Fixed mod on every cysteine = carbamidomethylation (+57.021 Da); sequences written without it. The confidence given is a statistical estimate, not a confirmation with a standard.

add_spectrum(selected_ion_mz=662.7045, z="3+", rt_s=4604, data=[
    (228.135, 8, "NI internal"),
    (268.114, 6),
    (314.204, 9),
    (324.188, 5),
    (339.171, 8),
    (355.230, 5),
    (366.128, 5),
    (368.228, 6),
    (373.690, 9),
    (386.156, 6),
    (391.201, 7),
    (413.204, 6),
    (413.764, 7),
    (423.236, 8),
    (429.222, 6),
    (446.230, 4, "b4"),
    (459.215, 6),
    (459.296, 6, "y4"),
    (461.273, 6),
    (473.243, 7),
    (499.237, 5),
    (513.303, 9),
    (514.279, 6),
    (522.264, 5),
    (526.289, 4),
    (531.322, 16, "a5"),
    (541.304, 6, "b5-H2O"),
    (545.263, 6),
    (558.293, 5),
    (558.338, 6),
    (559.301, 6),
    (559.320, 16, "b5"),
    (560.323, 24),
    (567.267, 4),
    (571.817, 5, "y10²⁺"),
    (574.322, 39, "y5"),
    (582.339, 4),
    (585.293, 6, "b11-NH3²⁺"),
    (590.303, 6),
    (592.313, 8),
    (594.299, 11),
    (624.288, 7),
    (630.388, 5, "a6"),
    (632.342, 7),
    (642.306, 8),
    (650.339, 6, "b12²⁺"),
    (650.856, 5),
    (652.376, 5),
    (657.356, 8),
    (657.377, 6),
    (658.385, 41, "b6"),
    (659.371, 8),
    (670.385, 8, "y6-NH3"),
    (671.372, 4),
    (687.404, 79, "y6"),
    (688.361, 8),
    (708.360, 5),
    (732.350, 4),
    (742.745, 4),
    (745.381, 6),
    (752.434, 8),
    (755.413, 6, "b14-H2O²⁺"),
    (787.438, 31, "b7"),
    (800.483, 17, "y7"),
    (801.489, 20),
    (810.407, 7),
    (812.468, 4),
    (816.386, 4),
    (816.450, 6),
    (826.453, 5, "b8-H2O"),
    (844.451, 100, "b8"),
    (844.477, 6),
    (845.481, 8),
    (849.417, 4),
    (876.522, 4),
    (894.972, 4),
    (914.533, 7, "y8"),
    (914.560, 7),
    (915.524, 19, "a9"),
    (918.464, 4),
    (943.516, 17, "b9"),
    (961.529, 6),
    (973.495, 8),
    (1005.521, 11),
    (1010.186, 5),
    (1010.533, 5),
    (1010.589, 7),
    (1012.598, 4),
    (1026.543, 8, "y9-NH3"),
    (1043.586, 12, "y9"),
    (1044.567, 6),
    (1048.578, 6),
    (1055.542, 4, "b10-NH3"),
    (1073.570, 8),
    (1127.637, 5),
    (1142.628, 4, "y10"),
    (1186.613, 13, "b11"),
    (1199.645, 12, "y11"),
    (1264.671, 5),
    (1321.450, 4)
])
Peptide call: TRTSLVEGVENILN(deam)LQAK
Assignment confidence: fair
Next best: TRTSLVEGVENILNLQ(deam)AK (speculative)
Protein: Ferritin (SAMN05444388_109126, A0A1M5S586)
Position in protein: 7-24
Protein's organism: Flavobacterium johnsoniae
Neutral mass: 1985.092 Da

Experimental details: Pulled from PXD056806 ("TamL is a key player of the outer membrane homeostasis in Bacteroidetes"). Derived from Flavobacterium johnsoniae. Digestion was done with trypsin. Instrument | timsTOF Pro.